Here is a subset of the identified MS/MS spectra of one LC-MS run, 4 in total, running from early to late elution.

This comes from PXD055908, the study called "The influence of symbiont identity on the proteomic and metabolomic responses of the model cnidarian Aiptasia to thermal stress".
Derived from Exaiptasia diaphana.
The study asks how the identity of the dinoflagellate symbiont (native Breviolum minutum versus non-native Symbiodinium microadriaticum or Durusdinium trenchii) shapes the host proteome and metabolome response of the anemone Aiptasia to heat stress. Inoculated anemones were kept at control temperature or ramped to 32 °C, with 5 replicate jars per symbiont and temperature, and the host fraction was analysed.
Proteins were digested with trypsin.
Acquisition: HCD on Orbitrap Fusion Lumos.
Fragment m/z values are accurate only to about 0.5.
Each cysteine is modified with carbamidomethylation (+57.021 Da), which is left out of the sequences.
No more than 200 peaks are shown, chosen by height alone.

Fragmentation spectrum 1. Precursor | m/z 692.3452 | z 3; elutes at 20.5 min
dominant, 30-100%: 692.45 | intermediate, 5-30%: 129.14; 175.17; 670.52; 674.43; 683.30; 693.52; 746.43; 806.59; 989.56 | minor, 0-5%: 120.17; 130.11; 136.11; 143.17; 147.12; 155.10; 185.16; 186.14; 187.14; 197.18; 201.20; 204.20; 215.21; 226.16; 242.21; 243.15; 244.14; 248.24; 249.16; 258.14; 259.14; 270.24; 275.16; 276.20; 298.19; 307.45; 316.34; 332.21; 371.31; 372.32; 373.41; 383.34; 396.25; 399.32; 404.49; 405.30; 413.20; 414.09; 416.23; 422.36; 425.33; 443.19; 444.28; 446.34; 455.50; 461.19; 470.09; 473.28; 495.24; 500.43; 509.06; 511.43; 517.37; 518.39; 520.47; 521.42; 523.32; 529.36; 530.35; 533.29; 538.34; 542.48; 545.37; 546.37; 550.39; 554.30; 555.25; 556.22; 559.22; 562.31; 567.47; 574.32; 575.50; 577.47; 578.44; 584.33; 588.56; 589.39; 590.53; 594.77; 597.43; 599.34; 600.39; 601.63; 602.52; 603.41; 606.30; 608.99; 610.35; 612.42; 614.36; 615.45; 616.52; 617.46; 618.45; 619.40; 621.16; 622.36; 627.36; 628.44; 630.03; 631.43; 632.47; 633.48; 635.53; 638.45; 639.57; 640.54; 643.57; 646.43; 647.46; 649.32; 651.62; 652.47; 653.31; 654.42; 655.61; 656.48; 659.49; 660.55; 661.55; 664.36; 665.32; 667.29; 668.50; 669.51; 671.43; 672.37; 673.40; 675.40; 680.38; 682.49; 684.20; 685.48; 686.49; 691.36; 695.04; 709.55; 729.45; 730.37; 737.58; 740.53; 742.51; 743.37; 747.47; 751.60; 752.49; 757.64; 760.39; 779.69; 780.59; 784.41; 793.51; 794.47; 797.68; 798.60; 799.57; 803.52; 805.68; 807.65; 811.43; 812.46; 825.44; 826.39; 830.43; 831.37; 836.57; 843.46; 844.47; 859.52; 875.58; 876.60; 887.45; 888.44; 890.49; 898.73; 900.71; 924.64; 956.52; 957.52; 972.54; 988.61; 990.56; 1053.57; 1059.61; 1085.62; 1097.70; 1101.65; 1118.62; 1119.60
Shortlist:
#1 LRDDNQTLENENDTLKR at M+1 (prob. 99%)
PTMs: none | Bond coverage: 10 of 16 | Protein: Uncharacterized protein (A0A913WWD4) | Precursor neutral mass: 2074.014 Da (M+1 peak)
Ions assigned: 746.43 (y(6)), 175.17 (y(1)), 989.56 (y(8)), 1118.62 (y(9)), 614.36 (b(5)), 843.46 (b(7)), 747.47 (y(6) isotope), 517.37 (y(4)), 825.44 (b(7)-H2O), 875.58 (y(7)), 990.56 (y(8) isotope), 1119.60 (y(9) isotope), 632.47 (y(5)), 844.47 (b(7) isotope), 956.52 (b(8)), 270.24 (b(2)), 600.39 (b(10)(2+)), 1085.62 (b(9)), 876.60 (y(7) isotope)

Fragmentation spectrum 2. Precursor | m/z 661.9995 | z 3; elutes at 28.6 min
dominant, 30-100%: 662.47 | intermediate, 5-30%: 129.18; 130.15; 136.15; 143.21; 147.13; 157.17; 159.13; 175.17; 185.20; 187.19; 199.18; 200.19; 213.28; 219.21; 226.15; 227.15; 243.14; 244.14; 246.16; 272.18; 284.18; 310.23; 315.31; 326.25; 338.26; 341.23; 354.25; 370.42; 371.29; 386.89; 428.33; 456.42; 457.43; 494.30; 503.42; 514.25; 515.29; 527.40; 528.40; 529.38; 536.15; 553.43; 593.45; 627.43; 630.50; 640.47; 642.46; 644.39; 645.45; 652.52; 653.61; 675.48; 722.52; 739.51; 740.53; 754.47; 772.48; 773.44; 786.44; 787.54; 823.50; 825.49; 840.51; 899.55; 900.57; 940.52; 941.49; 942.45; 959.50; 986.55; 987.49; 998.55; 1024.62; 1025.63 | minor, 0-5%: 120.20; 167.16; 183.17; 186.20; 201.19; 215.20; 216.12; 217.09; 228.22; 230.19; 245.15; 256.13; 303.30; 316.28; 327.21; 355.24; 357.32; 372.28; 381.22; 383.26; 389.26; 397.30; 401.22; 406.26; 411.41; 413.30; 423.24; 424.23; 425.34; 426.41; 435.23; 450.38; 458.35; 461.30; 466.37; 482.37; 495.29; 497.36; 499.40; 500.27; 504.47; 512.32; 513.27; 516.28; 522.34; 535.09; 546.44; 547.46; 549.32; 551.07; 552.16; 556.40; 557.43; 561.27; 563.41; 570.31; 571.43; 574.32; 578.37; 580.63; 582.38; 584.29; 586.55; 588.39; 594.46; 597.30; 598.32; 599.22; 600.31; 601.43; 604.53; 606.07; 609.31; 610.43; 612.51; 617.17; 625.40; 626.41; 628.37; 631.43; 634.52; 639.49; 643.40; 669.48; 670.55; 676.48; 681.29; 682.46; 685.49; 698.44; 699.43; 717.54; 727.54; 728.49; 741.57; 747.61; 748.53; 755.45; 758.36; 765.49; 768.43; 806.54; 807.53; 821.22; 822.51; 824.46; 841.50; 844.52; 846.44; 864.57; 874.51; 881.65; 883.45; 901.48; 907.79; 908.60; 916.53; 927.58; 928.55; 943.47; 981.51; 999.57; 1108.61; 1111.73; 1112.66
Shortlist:
#1 ENQCIAKDPSTPDAPIVK at M+1 (prob. 99%)
PTMs: only the fixed ones | Bond coverage: 13 of 17 | Protein: Peptidase M12B domain-containing protein (A0A913XQI8) | Precursor neutral mass: 1982.977 Da (M+1 peak)
Ions assigned: 739.51 (y(7)), 129.18 (y(1)-H2O), 370.42 (y(7)(2+)), 527.40 (y(5)), 456.42 (y(4)), 147.13 (y(1)), 645.45 (b(5)), 244.14 (b(2)), 941.49 (b(8)-H2O), 642.46 (y(6)), 226.15 (b(2)-H2O), 1024.62 (y(10)), 246.16 (y(2)), 514.25 (b(4)-H2O), 959.50 (b(8)), 1025.63 (y(10) isotope), 840.51 (y(8)), 806.54 (y(15)(2+)), 570.31 (y(11)(2+)), 844.52 (b(7)), 634.52 (y(12)(2+)), 643.40 (y(6) isotope)

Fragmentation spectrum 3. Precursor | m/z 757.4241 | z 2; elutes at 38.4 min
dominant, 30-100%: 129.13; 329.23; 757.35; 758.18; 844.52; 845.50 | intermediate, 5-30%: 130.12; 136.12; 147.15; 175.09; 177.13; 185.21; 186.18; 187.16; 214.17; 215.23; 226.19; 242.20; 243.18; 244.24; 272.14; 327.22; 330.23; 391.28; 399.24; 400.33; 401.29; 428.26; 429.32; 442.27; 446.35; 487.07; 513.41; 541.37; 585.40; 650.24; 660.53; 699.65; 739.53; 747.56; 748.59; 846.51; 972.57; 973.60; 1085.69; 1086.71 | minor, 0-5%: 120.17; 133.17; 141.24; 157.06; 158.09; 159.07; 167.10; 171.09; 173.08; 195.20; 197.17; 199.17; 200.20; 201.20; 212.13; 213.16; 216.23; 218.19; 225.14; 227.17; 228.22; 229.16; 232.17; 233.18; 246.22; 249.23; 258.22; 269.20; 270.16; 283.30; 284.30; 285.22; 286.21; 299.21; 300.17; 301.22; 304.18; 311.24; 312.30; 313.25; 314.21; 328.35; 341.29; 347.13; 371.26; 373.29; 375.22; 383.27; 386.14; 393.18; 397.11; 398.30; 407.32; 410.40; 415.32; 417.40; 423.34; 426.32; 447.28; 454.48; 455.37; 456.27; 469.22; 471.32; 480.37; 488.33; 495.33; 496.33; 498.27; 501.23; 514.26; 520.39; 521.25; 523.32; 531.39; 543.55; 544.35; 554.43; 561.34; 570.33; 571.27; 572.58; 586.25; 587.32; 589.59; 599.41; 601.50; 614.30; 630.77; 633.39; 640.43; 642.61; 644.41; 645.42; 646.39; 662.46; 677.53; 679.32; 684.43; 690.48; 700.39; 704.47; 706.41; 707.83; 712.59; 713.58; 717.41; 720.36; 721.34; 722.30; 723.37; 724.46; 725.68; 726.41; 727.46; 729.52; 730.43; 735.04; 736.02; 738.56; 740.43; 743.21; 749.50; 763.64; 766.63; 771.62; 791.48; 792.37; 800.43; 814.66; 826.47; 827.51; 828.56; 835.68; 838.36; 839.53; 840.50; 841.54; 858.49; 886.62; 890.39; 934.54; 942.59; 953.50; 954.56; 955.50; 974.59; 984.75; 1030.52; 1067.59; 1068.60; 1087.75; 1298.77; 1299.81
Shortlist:
#1 DVGGVLKPSVDVTAR at M+1 (prob. 99%)
PTMs: none | Bond coverage: 10 of 14 | Protein: C2 domain-containing protein (A0A913YG55) | Precursor neutral mass: 1512.834 Da (M+1 peak)
Ions assigned: 844.52 (y(8)), 845.50 (y(8) isotope), 329.23 (b(4)), 972.57 (y(9)), 1085.69 (y(10)), 428.26 (b(5)), 446.35 (y(4)), 973.60 (y(9) isotope), 400.33 (a(5)), 1086.71 (y(10) isotope), 175.09 (y(1)), 187.16 (a(2)), 650.24 (y(13)(2+)), 487.07 (y(9)(2+)), 272.14 (b(3)), 541.37 (b(6)), 447.28 (y(4) isotope), 301.22 (a(4)), 523.32 (b(6)-H2O), 246.22 (y(2)), 826.47 (y(8)-H2O), 311.24 (b(4)-H2O), 561.34 (y(5)), 197.17 (b(2)-H2O), 1298.77 (y(13))

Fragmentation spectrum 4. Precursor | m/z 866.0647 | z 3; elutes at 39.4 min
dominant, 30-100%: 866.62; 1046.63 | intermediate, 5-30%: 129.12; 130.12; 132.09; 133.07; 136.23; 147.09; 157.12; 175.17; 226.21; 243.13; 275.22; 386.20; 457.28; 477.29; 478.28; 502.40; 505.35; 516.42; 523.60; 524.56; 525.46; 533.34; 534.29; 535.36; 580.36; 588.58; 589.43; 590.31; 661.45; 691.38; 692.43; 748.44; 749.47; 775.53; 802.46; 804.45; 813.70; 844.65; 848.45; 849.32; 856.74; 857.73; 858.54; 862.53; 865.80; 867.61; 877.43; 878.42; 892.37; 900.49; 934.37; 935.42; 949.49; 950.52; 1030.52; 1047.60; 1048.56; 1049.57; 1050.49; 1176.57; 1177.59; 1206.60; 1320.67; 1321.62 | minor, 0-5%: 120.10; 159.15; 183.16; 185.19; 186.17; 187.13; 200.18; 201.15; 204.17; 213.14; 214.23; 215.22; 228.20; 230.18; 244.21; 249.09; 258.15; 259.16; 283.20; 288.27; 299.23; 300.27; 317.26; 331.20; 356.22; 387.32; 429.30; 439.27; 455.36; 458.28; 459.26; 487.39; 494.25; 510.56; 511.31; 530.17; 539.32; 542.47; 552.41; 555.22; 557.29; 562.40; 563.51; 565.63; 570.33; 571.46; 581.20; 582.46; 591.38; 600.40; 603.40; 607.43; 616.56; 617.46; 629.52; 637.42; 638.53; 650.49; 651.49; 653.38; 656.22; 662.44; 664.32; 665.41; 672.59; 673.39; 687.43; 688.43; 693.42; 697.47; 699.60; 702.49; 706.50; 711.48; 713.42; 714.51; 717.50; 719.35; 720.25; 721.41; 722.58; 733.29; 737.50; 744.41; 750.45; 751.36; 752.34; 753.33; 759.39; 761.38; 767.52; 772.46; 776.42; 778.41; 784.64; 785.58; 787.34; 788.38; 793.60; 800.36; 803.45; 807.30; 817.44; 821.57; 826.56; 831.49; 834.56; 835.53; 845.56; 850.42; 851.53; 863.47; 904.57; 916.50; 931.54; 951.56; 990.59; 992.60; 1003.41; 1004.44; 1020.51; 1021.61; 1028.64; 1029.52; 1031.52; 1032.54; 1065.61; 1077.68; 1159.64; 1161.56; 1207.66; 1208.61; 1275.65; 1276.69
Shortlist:
#1 GVGGPHGEWGNQVNCPSNSAICGIK at M+1 (prob. 99%)
PTMs: only the fixed ones | Bond coverage: 18 of 24 | Protein: Vitelline membrane outer layer protein 1 (A0A913YE10) | Precursor neutral mass: 2595.172 Da (M+1 peak)
Ions assigned: 1046.63 (y(10)), 1047.60 (y(10) isotope), 129.12 (a(2) or y(1)-H2O), 477.29 (y(4)), 1176.57 (b(12)), 1177.59 (b(12) isotope), 949.49 (y(9)), 934.37 (b(10)), 1320.67 (y(12)), 691.38 (b(8)), 877.43 (b(9)), 748.44 (y(7)), 147.09 (y(1)), 775.53 (b(15)(2+)), 1206.60 (y(11)), 1321.62 (y(12) isotope), 862.53 (y(8)), 661.45 (y(6)), 1030.52 (b(11)-H2O), 878.42 (b(9) isotope), 935.42 (b(10) isotope), 157.12 (b(2)), 505.35 (b(6)), 950.52 (y(9) isotope), 214.23 (b(3)), 1275.65 (b(13)), 638.53 (b(13)(2+)), 317.26 (y(3)), 159.15 (immonium W), 1207.66 (y(11) isotope), 562.40 (b(7)), 831.49 (y(15)(2+)), 863.47 (y(8) isotope), 1276.69 (b(13) isotope)